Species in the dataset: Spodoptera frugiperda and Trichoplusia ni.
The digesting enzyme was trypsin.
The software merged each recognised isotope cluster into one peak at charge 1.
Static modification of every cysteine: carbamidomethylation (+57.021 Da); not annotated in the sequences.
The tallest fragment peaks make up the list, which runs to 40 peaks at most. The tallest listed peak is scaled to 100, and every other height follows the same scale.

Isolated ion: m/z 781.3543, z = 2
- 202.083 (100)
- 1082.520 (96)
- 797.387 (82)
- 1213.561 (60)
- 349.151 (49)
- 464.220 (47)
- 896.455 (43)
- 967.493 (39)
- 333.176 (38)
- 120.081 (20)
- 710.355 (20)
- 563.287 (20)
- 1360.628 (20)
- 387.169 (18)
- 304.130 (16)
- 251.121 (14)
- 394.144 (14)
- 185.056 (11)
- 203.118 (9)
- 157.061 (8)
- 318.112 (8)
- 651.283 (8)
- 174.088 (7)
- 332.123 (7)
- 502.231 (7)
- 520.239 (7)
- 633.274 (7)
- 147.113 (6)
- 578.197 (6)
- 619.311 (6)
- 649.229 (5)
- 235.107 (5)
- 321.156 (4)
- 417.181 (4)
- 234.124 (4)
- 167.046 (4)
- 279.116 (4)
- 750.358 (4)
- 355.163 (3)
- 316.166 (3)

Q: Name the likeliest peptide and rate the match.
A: SNFMDAVSFVMGEK
Match probability: 0.99
Could also be: nothing close

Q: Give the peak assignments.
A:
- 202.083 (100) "b2"
- 1082.520 (96) "y10"
- 797.387 (82) "y7"
- 1213.561 (60) "y11"
- 349.151 (49) "b3"
- 464.220 (47) "y4"
- 896.455 (43) "y8"
- 967.493 (39) "y9"
- 333.176 (38) "y3"
- 120.081 (20) "imm. F"
- 710.355 (20) "y6"
- 563.287 (20) "y5"
- 1360.628 (20) "y12"
- 387.169 (18) "?"
- 304.130 (16) "?"
- 251.121 (14) "int FM-CO"
- 394.144 (14) "int FMD"
- 185.056 (11) "b2-NH3"
- 203.118 (9) "?"
- 157.061 (8) "?"
- 318.112 (8) "int MDA"
- 651.283 (8) "?"
- 174.088 (7) "a2"
- 332.123 (7) "b3-NH3"
- 502.231 (7) "?"
- 520.239 (7) "?"
- 633.274 (7) "?"
- 147.113 (6) "y1"
- 578.197 (6) "b5-NH3"
- 619.311 (6) "?"
- 649.229 (5) "b6-NH3"
- 235.107 (5) "int SF"
- 321.156 (4) "a3"
- 417.181 (4) "int MDAV"
- 234.124 (4) "?"
- 167.046 (4) "?"
- 279.116 (4) "int FM"
- 750.358 (4) "?"
- 355.163 (3) "?"
- 316.166 (3) "?"

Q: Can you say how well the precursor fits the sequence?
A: Error in ppm: -0.8 (calculated m/z 781.3549).